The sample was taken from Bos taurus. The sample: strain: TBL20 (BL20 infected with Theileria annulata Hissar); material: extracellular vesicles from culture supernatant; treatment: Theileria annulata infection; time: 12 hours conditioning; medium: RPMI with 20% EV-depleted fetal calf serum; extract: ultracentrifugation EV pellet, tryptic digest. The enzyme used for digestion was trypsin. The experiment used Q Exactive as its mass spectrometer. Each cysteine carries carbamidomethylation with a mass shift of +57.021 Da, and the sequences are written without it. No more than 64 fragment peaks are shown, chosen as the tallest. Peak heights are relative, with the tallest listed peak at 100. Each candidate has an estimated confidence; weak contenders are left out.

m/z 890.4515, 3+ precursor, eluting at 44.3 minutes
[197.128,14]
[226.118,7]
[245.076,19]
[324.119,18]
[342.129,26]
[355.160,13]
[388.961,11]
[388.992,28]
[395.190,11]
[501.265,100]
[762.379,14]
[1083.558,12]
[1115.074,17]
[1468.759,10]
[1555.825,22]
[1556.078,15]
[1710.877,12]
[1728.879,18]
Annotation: int PV (197.128), int PQ (226.118), b(2) (245.076), b(3)-H2O (324.119), b(3) (342.129), int PQE (355.160), y(4) (501.265), y(10) (1083.558), y(23) 2+ (1115.074), y(15) (1468.759)
Proposed sequence: EDPVPAASPVTHAGASVGPVETVPQEK
Match probability: 60%
Other contenders: n/a